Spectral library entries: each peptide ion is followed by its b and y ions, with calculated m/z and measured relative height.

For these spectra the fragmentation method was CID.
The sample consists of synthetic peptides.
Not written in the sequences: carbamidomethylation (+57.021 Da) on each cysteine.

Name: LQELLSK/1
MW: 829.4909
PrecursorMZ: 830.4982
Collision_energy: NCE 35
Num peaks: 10
234.14 1 y2
242.15 12 b2
347.23 38 y3
371.19 78 b3
460.31 54 y4
484.28 100 b4
589.36 63 y5
597.36 52 b5
684.39 44 b6
717.41 15 y6

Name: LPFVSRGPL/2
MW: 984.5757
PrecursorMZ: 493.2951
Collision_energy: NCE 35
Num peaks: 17
211.14 6 b2
229.15 2 y2
265.16 2 y5(2+)
286.18 1 y3
358.21 5 b3
379.22 2 b7(2+)
388.23 8 y7(2+)
427.75 3 b8(2+)
436.75 100 y8(2+)
442.28 2 y4
457.28 5 b4
529.31 25 y5
628.38 16 y6
700.41 2 b6
757.44 2 b7
775.45 27 y7
872.50 4 y8

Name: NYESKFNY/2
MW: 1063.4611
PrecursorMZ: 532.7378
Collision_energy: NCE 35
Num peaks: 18
182.08 33 y1
278.11 17 b2
286.15 1 y4(2+)
296.12 14 y2
311.65 3 b5(2+)
329.66 4 y5(2+)
385.18 9 b6(2+)
394.18 4 y6(2+)
407.16 11 b3
442.20 100 b7(2+)
475.72 10 y7(2+)
494.19 10 b4
571.29 5 y4
622.28 6 b5
658.32 17 y5
769.35 31 b6
787.36 31 y6
883.39 49 b7

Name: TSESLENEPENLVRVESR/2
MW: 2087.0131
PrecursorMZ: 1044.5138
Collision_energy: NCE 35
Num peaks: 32
391.19 11 y3
405.16 2 b4
490.26 24 y4
518.25 2 b5
551.30 4 y9(2+)
599.83 91 y10(2+)
646.36 6 y5
647.29 9 b6
664.35 13 y11(2+)
745.43 2 y6
761.33 4 b7
785.89 7 y13(2+)
799.89 6 b14(2+)
842.44 22 y14(2+)
858.52 6 y7
885.95 100 y15(2+)
890.37 28 b8
913.94 5 b16(2+)
950.47 18 y16(2+)
972.56 62 y8
993.99 13 y17(2+)
1116.47 6 b10
1198.65 85 y10
1327.70 4 y11
1343.60 2 b12
1441.74 2 y12
1442.66 7 b13
1570.78 2 y13
1598.77 6 b14
1697.83 5 b15
1826.88 89 b16
1913.91 11 b17